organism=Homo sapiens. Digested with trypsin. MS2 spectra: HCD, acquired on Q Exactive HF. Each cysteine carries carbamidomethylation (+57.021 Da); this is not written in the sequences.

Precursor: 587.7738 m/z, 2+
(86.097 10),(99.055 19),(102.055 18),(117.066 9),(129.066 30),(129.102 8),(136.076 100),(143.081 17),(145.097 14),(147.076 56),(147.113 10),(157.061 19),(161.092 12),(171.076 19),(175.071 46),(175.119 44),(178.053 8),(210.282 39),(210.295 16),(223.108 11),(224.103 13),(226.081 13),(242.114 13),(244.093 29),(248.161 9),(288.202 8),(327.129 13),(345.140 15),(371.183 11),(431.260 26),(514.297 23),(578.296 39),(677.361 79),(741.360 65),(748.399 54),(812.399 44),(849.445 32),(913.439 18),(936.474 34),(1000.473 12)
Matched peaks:
  175.119 y1
  288.202 y2
  431.260 y3
  578.296 y4
  741.360 y5
  371.183 y5^2
  913.439 y7
  1000.473 y8
  175.071 b2
  514.297 y4-CH4SO
  677.361 y5-CH4SO
  849.445 y7-CH4SO
  936.474 y8-CH4SO
  157.061 b2-H2O
  244.093 b3-H2O
  147.076 a2
  86.097 imm(L/I)
  136.076 imm(Y)
Peptide candidates:
1. SSSATYM[Oxidation]E[Methyl]LR - 0.60
2. SSSTAYM[Oxidation]E[Methyl]LR - 0.25
Observed mass: 1173.533 Da